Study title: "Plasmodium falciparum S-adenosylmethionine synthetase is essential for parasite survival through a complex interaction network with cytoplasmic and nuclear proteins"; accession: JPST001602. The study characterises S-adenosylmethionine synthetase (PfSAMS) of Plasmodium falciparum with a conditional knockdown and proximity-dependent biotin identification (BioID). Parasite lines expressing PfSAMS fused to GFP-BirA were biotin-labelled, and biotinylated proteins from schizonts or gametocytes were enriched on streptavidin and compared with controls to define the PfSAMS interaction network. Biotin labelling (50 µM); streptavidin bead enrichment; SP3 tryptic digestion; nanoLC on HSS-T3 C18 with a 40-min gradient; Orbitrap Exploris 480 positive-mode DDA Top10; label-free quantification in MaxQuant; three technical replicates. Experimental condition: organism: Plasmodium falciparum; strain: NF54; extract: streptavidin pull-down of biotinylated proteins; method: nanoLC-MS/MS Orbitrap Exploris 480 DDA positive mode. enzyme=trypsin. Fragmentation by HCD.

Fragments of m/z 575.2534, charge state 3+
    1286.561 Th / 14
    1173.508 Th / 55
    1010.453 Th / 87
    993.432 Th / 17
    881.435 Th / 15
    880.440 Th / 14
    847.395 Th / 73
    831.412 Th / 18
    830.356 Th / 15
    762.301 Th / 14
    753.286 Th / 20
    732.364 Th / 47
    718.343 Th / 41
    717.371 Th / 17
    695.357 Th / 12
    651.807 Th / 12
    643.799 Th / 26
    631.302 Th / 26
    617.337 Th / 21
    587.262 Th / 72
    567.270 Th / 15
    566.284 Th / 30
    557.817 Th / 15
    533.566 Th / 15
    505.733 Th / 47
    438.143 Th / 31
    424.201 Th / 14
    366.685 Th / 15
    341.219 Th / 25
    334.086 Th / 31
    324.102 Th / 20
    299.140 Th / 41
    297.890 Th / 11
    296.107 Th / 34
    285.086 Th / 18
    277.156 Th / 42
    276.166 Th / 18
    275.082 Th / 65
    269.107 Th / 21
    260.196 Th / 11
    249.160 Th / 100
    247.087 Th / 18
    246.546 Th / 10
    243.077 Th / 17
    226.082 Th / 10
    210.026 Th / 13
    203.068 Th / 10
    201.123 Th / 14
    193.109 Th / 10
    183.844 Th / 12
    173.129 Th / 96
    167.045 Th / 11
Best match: NC[Carbamidomethyl]YIYYDDNNNKK
Assignment confidence: 99%
Other possibilities: none
Calculated mass: 1722.7308 Da; Explained intensity: 55%; Bonds covered: 7 of 12; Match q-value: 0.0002
Peak assignments:
  247.087 a2
  249.160 int. YI-CO
  275.082 b2
  277.156 int. YI
  296.107 int. C[Carbamidomethyl]Y-CO
  324.102 int. C[Carbamidomethyl]Y
  366.685 y6²⁺
  424.201 y7²⁺
  438.143 b3
  505.733 y8²⁺
  587.262 y9²⁺
  617.337 y5
  643.799 y10²⁺
  732.364 y6
  830.356 y7-NH3
  847.395 y7
  993.432 y8-NH3
  1010.453 y8
  1173.508 y9